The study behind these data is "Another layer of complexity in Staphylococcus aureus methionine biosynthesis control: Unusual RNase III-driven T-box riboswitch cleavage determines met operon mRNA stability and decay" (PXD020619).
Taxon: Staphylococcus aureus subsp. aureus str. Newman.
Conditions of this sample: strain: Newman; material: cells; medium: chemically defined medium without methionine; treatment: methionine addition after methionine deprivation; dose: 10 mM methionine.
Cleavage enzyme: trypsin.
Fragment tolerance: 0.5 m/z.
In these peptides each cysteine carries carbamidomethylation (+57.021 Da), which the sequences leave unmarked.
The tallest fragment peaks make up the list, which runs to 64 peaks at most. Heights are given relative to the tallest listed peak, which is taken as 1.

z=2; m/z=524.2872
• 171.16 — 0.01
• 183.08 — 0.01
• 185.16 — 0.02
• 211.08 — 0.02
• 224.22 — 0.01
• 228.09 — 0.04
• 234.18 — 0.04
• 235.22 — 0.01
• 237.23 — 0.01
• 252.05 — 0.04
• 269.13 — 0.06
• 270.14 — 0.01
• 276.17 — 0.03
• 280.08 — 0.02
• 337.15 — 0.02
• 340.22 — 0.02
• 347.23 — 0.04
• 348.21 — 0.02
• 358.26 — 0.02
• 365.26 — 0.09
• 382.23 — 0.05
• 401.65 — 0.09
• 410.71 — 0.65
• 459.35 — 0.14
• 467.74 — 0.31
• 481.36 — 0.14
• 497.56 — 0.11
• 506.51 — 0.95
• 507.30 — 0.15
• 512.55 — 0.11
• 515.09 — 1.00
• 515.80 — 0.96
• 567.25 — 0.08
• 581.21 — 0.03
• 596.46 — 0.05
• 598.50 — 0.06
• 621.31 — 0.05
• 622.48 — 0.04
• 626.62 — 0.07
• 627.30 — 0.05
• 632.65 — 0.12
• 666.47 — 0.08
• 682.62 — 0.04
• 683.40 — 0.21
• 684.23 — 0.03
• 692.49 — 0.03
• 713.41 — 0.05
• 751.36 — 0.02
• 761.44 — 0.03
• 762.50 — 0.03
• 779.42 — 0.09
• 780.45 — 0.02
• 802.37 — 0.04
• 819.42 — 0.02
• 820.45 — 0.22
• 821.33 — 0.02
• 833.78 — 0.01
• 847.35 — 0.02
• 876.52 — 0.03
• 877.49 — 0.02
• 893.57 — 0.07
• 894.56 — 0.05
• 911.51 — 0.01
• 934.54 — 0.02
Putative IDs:
#1 INHSDVLNK(+8.01) (confidence 0.99)
Error: -0.2 ppm | Share of listed intensity explained: 50% | From protein: Capsular polysaccharide synthesis enzyme CapG (capG, A0A0H3K5M7) | Position in protein: 183-191 | Taxon: Staphylococcus aureus | Stretches of unproven order: none
Assigned peaks:
- 211.08: b2-NH3
- 228.09: b2
- 269.13: y2
- 337.15: a3
- 347.23: b3-H2O
- 365.26: b3 or y3-NH3
- 382.23: y3
- 401.65: y7-H2O²⁺
- 410.71: y7²⁺
- 467.74: y8²⁺
- 481.36: y4
- 515.09: prec-H2O²⁺
- 567.25: b5
- 596.46: y5
- 683.40: y6
- 684.23: y6 13C
- 761.44: b7-H2O
- 779.42: b7
- 780.45: b7 13C
- 802.37: y7-H2O
- 820.45: y7
- 821.33: y7 13C
- 876.52: b8-NH3
- 877.49: b8-NH3 13C
- 893.57: b8
- 894.56: b8 13C
- 934.54: y8